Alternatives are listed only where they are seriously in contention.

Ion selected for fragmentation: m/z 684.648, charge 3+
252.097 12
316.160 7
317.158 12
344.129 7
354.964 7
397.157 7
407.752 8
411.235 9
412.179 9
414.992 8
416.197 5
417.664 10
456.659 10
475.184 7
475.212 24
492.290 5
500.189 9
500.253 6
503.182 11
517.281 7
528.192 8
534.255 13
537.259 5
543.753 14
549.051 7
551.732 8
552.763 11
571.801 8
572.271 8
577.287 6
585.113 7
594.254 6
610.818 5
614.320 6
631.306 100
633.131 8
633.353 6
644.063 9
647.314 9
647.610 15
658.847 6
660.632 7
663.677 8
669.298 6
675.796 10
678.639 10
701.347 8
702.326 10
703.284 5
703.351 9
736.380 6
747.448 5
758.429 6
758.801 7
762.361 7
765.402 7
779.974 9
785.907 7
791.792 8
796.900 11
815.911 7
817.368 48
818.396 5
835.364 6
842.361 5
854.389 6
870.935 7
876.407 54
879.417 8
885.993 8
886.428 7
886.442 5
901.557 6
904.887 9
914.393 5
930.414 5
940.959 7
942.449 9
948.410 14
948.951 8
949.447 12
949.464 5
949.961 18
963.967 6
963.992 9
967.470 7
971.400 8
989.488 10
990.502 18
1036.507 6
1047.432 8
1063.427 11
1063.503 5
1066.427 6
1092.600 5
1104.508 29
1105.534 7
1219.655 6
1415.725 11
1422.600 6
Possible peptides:
- KVQEEFDIDMDAPETER | 99%
Calculated mass: 2050.9154 Da; Intensity explained: 34%; Backbone bonds with an ion: 8 of 16; Neutral mass: 2050.922 Da; Residues whose order the peaks leave open: K1-E5, F6-D7, E14-R17
Peak identities: 631.306 [y5]; 876.407 [b7]; 817.368 [y7]; 1104.508 [b9]; 543.753 [b9-H2O(2+)]; 948.410 [y8]; 534.255 [y4]; 552.763 [b9(2+)]; 1063.427 [y9]; 675.796 [b11(2+)]; 678.639 [precursor-H2O(3+)]; 989.488 [b8]; 316.160 [y5(2+)]; 475.184 [internal DIDM]; 614.320 [b5]; 930.414 [y8-H2O]

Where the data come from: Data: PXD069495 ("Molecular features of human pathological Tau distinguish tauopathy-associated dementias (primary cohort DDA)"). organism=Homo sapiens. The digesting enzyme was trypsin. Instrument | timsTOF Pro.